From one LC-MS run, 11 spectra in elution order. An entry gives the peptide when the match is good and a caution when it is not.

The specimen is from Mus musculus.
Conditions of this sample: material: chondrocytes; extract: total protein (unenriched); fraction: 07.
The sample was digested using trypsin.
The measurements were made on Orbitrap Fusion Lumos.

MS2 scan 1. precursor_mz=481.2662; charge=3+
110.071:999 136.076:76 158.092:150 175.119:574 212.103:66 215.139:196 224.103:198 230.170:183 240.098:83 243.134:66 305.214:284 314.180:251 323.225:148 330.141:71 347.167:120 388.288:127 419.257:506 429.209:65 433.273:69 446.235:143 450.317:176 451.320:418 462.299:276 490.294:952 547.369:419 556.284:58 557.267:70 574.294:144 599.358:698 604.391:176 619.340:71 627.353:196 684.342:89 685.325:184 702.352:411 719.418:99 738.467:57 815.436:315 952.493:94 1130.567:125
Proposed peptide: (+304.21)-NAHIQQVGDR (confident)
What each peak is:
110.071 999 H immonium
136.076 76 unknown
158.092 150 y1-NH3
175.119 574 y1
212.103 66 unknown
215.139 196 unknown
224.103 198 unknown
230.170 183 unknown
240.098 83 unknown
243.134 66 unknown
305.214 284 whole tag
314.180 251 b3(2+)
323.225 148 unknown
330.141 71 y3-NH3
347.167 120 y3
388.288 127 unknown
419.257 506 b1
429.209 65 y4-NH3
433.273 69 unknown
446.235 143 y4
450.317 176 unknown
451.320 418 unknown
462.299 276 a2
490.294 952 b2
547.369 419 unknown
556.284 58 y5-H2O
557.267 70 y5-NH3
574.294 144 y5
599.358 698 a3
604.391 176 unknown
619.340 71 unknown
627.353 196 b3
684.342 89 y6-H2O
685.325 184 y6-NH3
702.352 411 y6
719.418 99 unknown
738.467 57 unknown
815.436 315 y7
952.493 94 y8
1130.567 125 unknown

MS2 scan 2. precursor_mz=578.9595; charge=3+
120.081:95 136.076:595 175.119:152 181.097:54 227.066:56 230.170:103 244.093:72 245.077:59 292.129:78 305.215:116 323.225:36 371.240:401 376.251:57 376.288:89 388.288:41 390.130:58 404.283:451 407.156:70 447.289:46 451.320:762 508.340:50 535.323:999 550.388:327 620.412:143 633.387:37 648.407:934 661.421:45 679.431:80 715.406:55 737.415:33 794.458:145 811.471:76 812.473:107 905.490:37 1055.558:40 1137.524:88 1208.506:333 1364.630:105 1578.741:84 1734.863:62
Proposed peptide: unidentified

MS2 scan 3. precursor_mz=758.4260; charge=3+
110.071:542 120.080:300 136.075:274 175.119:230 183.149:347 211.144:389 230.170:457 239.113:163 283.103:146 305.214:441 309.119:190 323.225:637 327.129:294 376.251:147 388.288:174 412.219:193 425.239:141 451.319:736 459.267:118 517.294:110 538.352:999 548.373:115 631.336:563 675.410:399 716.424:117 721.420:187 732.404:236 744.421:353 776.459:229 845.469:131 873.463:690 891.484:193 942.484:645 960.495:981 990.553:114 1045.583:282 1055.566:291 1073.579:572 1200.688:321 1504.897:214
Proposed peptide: (+304.21)-ET(-18.01)NLESLPLVDTHSK(+304.21) (likely); (+304.21)-E(-18.01)TNLESLPLVDTHSK(+304.21) (unlikely)
Too few site-determining ions to place the modification firmly.
What each peak is for the leading candidate:
110.071 542 H immonium
120.080 300 unknown
136.075 274 unknown
175.119 230 unknown
183.149 347 LP-CO internal
211.144 389 LP internal
230.170 457 unknown
239.113 163 TH internal
283.103 146 unknown
305.214 441 whole tag
309.119 190 unknown
323.225 637 unknown
327.129 294 unknown
376.251 147 unknown
388.288 174 unknown
412.219 193 unknown
425.239 141 PLVD internal
451.319 736 y1
459.267 118 unknown
517.294 110 b2
538.352 999 y2
548.373 115 unknown
631.336 563 b3
675.410 399 y3
716.424 117 a4
721.420 187 unknown
732.404 236 unknown
744.421 353 b4
776.459 229 y4
845.469 131 a5
873.463 690 b5
891.484 193 y5
942.484 645 b6-H2O
960.495 981 b6
990.553 114 y6
1045.583 282 a7
1055.566 291 b7-H2O
1073.579 572 b7
1200.688 321 y8
1504.897 214 unknown

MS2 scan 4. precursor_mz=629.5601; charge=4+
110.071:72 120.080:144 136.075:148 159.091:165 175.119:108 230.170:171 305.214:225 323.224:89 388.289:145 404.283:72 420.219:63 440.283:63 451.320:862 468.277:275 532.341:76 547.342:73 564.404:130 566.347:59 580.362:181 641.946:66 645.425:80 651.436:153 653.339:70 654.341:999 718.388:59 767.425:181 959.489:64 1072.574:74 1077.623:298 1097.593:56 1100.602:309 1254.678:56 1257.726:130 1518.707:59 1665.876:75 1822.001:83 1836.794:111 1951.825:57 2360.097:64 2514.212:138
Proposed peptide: (+304.21)-YADLTEDQLPSC(+57.02)ESLK(+304.21) with a calcium ion in place of two protons (+37.947 Da); the site is not settled (possible)
What each peak is:
110.071 72 unknown
120.080 144 unknown
136.075 148 Y immonium
159.091 165 unknown
175.119 108 unknown
230.170 171 unknown
305.214 225 whole tag
323.224 89 unknown
388.289 145 unknown
404.283 72 unknown
420.219 63 unknown
440.283 63 a1
451.320 862 y1
468.277 275 b1
532.341 76 unknown
547.342 73 unknown
564.404 130 y2
566.347 59 unknown
580.362 181 unknown
641.946 66 unknown
645.425 80 unknown
651.436 153 y3
653.339 70 unknown
654.341 999 b3
718.388 59 unknown
767.425 181 b4
959.489 64 unknown
1072.574 74 unknown
1077.623 298 unknown
1097.593 56 unknown
1100.602 309 unknown
1254.678 56 unknown
1257.726 130 unknown
1518.707 59 y10
1665.876 75 unknown
1822.001 83 unknown
1836.794 111 unknown
1951.825 57 b14
2360.097 64 unknown
2514.212 138 unknown

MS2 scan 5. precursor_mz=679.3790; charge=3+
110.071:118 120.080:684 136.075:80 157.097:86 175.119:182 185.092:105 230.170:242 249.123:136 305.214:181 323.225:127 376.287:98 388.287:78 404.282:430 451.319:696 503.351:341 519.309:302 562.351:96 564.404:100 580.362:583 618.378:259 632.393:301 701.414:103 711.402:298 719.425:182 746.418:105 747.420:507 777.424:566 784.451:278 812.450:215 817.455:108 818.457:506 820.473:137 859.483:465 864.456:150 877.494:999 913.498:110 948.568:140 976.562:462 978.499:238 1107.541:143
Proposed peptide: (+304.21)-VVESTGVFTTMEK(+304.21) (confident)
What each peak is:
110.071 118 unknown
120.080 684 F immonium
136.075 80 unknown
157.097 86 GV internal
175.119 182 unknown
185.092 105 unknown
230.170 242 unknown
249.123 136 FT internal
305.214 181 whole tag
323.225 127 unknown
376.287 98 a1
388.287 78 unknown
404.282 430 b1
451.319 696 y1
503.351 341 b2
519.309 302 unknown
562.351 96 y2-H2O
564.404 100 unknown
580.362 583 y2
618.378 259 unknown
632.393 301 b3
701.414 103 b4-H2O
711.402 298 y3
719.425 182 b4
746.418 105 unknown
747.420 507 unknown
777.424 566 unknown
784.451 278 unknown
812.450 215 y4
817.455 108 unknown
818.457 506 unknown
820.473 137 b5
859.483 465 b6-H2O
864.456 150 unknown
877.494 999 b6
913.498 110 y5
948.568 140 a7
976.562 462 b7
978.499 238 unknown
1107.541 143 unknown

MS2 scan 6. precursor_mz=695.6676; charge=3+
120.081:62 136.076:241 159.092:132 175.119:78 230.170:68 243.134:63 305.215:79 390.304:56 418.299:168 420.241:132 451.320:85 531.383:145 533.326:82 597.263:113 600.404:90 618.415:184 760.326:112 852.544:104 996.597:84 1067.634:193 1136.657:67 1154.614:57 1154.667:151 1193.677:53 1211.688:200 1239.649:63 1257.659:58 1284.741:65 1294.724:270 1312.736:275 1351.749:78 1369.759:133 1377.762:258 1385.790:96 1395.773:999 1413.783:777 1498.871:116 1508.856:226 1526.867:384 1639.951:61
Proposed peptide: (+304.21)-LISWYDNEYGYSN(+0.98)R (likely)
What each peak is:
120.081 62 unknown
136.076 241 Y immonium
159.092 132 W immonium
175.119 78 y1
230.170 68 unknown
243.134 63 unknown
305.215 79 whole tag
390.304 56 a1
418.299 168 b1
420.241 132 unknown
451.320 85 unknown
531.383 145 b2
533.326 82 unknown
597.263 113 y5
600.404 90 b3-H2O
618.415 184 b3
760.326 112 y6
852.544 104 unknown
996.597 84 unknown
1067.634 193 unknown
1136.657 67 unknown
1154.614 57 unknown
1154.667 151 unknown
1193.677 53 unknown
1211.688 200 unknown
1239.649 63 unknown
1257.659 58 unknown
1284.741 65 unknown
1294.724 270 unknown
1312.736 275 unknown
1351.749 78 unknown
1369.759 133 unknown
1377.762 258 unknown
1385.790 96 unknown
1395.773 999 unknown
1413.783 777 unknown
1498.871 116 unknown
1508.856 226 unknown
1526.867 384 unknown
1639.951 61 unknown

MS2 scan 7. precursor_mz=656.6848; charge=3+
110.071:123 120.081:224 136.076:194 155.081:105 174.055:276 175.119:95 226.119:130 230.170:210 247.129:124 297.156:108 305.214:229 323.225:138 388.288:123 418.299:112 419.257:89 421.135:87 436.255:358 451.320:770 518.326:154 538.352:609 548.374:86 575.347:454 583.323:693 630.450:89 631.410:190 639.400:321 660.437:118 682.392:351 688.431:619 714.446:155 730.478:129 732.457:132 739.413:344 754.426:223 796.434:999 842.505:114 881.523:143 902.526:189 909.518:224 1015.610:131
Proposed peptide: (+304.21)-MFVGGLSW(+31.99)DTSK(+304.21) (probable)
What each peak is:
110.071 123 unknown
120.081 224 F immonium
136.076 194 unknown
155.081 105 unknown
174.055 276 unknown
175.119 95 unknown
226.119 130 unknown
230.170 210 unknown
247.129 124 unknown
297.156 108 unknown
305.214 229 whole tag
323.225 138 unknown
388.288 123 unknown
418.299 112 unknown
419.257 89 unknown
421.135 87 SW(+31.99)D internal
436.255 358 b1
451.320 770 y1
518.326 154 unknown
538.352 609 y2
548.374 86 unknown
575.347 454 unknown
583.323 693 b2
630.450 89 unknown
631.410 190 unknown
639.400 321 y3
660.437 118 unknown
682.392 351 b3
688.431 619 unknown
714.446 155 unknown
730.478 129 unknown
732.457 132 unknown
739.413 344 b4
754.426 223 y4
796.434 999 b5
842.505 114 unknown
881.523 143 a6
902.526 189 unknown
909.518 224 b6
1015.610 131 unknown

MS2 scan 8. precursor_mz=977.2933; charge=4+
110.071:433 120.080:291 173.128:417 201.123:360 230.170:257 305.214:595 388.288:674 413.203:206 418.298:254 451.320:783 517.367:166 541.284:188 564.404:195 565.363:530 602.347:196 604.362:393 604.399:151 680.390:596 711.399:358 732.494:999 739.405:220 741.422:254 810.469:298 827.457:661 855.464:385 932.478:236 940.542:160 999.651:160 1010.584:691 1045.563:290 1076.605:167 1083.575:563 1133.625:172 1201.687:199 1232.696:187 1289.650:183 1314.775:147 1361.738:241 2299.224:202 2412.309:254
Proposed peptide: SIVDYK(+304.21)PSLDLLEQQHQLIQEALIFDNK(+304.21) (probable)
What each peak is:
110.071 433 H immonium
120.080 291 F immonium
173.128 417 a2
201.123 360 b2
230.170 257 unknown
305.214 595 whole tag
388.288 674 unknown
413.203 206 PSLD internal
418.298 254 unknown
451.320 783 y1
517.367 166 unknown
541.284 188 unknown
564.404 195 unknown
565.363 530 y2
602.347 196 unknown
604.362 393 unknown
604.399 151 unknown
680.390 596 y3
711.399 358 DYK(+304.21) internal
732.494 999 unknown
739.405 220 unknown
741.422 254 unknown
810.469 298 VDYK(+304.21) internal
827.457 661 y4
855.464 385 unknown
932.478 236 unknown
940.542 160 y5
999.651 160 unknown
1010.584 691 b6
1045.563 290 unknown
1076.605 167 unknown
1083.575 563 unknown
1133.625 172 unknown
1201.687 199 unknown
1232.696 187 unknown
1289.650 183 unknown
1314.775 147 unknown
1361.738 241 unknown
2299.224 202 b17
2412.309 254 b18

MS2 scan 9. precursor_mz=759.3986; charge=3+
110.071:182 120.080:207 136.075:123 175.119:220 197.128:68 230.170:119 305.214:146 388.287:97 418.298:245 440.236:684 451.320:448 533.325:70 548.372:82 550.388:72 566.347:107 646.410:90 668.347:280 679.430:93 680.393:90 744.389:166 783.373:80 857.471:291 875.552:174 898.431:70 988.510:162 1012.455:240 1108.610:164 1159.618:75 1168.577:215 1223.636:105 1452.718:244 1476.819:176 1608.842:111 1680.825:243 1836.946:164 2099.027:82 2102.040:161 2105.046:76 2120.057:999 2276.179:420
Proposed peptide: (+304.21)-LQQELDDLLVDLDHQR plus a sodium ion in place of a proton (+21.982 Da), site not determined (possible)
What each peak is:
110.071 182 H immonium
120.080 207 unknown
136.075 123 unknown
175.119 220 y1
197.128 68 unknown
230.170 119 unknown
305.214 146 whole tag
388.287 97 unknown
418.298 245 b1
440.236 684 y3
451.320 448 unknown
533.325 70 unknown
548.372 82 unknown
550.388 72 unknown
566.347 107 unknown
646.410 90 unknown
668.347 280 y5
679.430 93 unknown
680.393 90 unknown
744.389 166 unknown
783.373 80 y6
857.471 291 unknown
875.552 174 unknown
898.431 70 unknown
988.510 162 unknown
1012.455 240 unknown
1108.610 164 y9
1159.618 75 unknown
1168.577 215 b7
1223.636 105 y10
1452.718 244 unknown
1476.819 176 unknown
1608.842 111 b11
1680.825 243 unknown
1836.946 164 b13
2099.027 82 unknown
2102.040 161 unknown
2105.046 76 unknown
2120.057 999 unknown
2276.179 420 precursor

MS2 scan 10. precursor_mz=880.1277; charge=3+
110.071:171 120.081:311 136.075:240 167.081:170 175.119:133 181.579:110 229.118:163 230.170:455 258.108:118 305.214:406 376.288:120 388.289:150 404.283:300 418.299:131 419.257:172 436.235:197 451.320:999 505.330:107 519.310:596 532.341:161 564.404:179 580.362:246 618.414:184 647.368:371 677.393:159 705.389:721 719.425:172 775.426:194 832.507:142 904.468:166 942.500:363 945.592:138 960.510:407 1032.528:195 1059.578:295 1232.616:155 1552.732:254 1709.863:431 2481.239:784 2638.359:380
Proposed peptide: (+304.21)-NLDQEQLSQVLDAMFEK(+304.21) with a sodium ion in place of a proton (+21.982 Da) (unlocalised) (probable)
What each peak is:
110.071 171 unknown
120.081 311 F immonium
136.075 240 unknown
167.081 170 unknown
175.119 133 unknown
181.579 110 unknown
229.118 163 unknown
230.170 455 unknown
258.108 118 unknown
305.214 406 whole tag
376.288 120 unknown
388.289 150 unknown
404.283 300 unknown
418.299 131 unknown
419.257 172 b1
436.235 197 unknown
451.320 999 y1
505.330 107 unknown
519.310 596 unknown
532.341 161 b2
564.404 179 unknown
580.362 246 y2
618.414 184 unknown
647.368 371 b3
677.393 159 unknown
705.389 721 unknown
719.425 172 unknown
775.426 194 b4
832.507 142 unknown
904.468 166 b5
942.500 363 unknown
945.592 138 unknown
960.510 407 unknown
1032.528 195 b6
1059.578 295 unknown
1232.616 155 unknown
1552.732 254 unknown
1709.863 431 b12
2481.239 784 unknown
2638.359 380 precursor

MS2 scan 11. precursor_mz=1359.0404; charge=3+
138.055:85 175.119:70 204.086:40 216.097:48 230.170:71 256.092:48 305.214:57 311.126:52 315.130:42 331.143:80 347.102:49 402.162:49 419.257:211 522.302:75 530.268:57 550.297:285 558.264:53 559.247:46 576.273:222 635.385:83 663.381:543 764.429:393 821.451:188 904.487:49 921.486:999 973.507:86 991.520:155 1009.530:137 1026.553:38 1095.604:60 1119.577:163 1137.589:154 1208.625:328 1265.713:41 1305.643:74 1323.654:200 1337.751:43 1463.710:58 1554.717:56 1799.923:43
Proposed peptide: (+304.21)-NMITGTSQADC(+57.02)AVLIVAAGVGEFEAGISK(+304.21)N(+0.98)GQTR (likely)
What each peak is:
138.055 85 unknown
175.119 70 y1
204.086 40 unknown
216.097 48 SQ internal
230.170 71 unknown
256.092 48 unknown
305.214 57 whole tag
311.126 52 unknown
315.130 42 QAD internal
331.143 80 C(+57.02)AV internal
347.102 49 ADC(+57.02) internal
402.162 49 SQAD internal
419.257 211 b1
522.302 75 a2
530.268 57 unknown
550.297 285 b2
558.264 53 y5-H2O
559.247 46 y5-NH3
576.273 222 y5
635.385 83 a3
663.381 543 b3
764.429 393 b4
821.451 188 b5
904.487 49 b6-H2O
921.486 999 unknown
973.507 86 unknown
991.520 155 b7-H2O
1009.530 137 b7
1026.553 38 unknown
1095.604 60 y7
1119.577 163 b8-H2O
1137.589 154 b8
1208.625 328 b9
1265.713 41 y9
1305.643 74 b10-H2O
1323.654 200 b10
1337.751 43 unknown
1463.710 58 unknown
1554.717 56 b12
1799.923 43 unknown